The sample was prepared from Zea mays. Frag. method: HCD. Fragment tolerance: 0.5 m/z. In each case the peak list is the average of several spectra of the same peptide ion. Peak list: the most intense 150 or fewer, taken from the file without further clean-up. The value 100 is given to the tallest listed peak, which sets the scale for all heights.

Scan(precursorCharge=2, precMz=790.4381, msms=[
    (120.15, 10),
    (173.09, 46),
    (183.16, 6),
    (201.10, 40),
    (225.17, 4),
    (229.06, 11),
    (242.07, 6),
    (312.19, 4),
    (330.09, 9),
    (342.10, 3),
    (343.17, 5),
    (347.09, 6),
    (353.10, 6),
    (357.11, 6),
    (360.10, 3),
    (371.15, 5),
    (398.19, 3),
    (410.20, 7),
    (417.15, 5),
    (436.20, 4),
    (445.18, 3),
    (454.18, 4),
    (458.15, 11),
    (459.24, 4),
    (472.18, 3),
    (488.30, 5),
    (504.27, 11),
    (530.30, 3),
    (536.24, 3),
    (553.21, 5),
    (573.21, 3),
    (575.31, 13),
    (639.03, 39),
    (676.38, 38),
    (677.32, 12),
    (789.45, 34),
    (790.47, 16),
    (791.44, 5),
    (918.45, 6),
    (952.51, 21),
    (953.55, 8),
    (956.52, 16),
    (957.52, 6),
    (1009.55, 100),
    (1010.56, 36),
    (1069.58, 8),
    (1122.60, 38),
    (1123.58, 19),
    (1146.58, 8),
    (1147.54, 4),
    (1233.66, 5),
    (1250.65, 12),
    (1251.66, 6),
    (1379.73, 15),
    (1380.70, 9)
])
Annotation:
y4: 488.30
y5: 575.31
y6: 676.38
y8: 952.51
y9: 1009.55
y10: 1122.60
y11: 1250.65
y12: 1379.73
b2: 201.10
b3: 330.09
b4: 458.15
y3-H2O: 357.11
y11-NH3: 1233.66
b2-H2O: 183.16
b3-H2O: 312.19
b5-H2O: 553.21
a2: 173.09
b4+i: 459.24
y6+i: 677.32
y8+i: 953.55
y9+i: 1010.56
y10+i: 1123.58
y11+i: 1251.66
y12+i: 1380.70
Shortlist: {"TVEQLGYITSLSLR": "99%"}
Modified residues: none; Matched intensity: 65%; Bond coverage: 8 of 13; Stretches of unproven order: T1-V2, Y7-I8, L11-R14